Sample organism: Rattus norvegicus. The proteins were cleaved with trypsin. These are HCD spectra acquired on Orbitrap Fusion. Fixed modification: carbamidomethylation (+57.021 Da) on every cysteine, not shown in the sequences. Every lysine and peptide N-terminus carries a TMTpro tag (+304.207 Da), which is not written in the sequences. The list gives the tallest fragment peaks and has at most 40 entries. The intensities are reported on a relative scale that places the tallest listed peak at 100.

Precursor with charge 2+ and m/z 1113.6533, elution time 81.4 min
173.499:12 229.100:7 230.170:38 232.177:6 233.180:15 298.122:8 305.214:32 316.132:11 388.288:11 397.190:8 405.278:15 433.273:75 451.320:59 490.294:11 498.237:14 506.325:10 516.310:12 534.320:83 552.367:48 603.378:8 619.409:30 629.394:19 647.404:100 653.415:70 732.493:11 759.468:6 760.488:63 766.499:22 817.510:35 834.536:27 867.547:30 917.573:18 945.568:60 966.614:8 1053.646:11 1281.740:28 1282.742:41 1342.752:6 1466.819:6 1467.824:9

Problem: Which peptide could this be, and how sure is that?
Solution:
* QTIIGQPMSVTITTK (confident, 99%)

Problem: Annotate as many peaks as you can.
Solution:
PM internal 229.100
PMS-H2O internal 298.122
intact tag 305.214
PMS internal 316.132
a1 405.278
b1 433.273
y1 451.320
a2 506.325
b2-H2O 516.310
b2 534.320
y2 552.367
a3 619.409
b3-H2O 629.394
b3 647.404
y3 653.415
a4 732.493
b4 760.488
y4 766.499
b5 817.510
y5 867.547
a6 917.573
b6 945.568
y6 966.614
y7 1053.646
y9 1281.740
y9 isotope 1282.742
y11 1466.819
y11 isotope 1467.824

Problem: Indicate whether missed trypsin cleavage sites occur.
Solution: Missed sites: 0.